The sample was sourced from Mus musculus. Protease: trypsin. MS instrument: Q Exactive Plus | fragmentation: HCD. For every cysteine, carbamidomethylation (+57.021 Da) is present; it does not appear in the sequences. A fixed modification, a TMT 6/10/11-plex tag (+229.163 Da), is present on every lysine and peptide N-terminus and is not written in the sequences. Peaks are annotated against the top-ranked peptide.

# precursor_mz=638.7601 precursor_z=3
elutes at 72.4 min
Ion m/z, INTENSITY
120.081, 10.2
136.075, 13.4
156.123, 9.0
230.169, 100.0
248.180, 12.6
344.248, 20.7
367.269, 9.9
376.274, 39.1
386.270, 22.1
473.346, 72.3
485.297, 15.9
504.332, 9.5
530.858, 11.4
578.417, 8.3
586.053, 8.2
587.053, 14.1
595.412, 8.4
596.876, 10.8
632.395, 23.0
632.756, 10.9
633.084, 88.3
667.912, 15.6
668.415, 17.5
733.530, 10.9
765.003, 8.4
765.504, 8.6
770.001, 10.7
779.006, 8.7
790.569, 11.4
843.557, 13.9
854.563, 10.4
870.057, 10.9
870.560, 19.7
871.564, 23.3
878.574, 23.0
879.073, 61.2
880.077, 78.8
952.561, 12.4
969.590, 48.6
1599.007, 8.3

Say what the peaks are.
y1+ +K 376.27
y2+ +K 733.53
y2++ 367.27
y4++ +LV 473.35
y5++ +D 530.86
y9++ 765.00
b1+ +R 386.27
b5+ 854.56
b6+ +D 969.59
b6++ 485.30
b9++ +LVK 770.00
b3-NH3+ 595.41
b6-NH3+ 952.56
precursor-H2O+++ 632.76
precursor-NH3+++ 633.08
cleaved tag 230.17
y9++ M+1 765.50

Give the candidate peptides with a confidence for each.
RLLLEDLVKK (0.99)

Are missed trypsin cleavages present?
No cut occurred after R1 and K9, so the count is 2.

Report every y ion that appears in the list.
y1, y2, y4, y5 and y9.

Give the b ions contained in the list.
b1, b5, b6 and b9.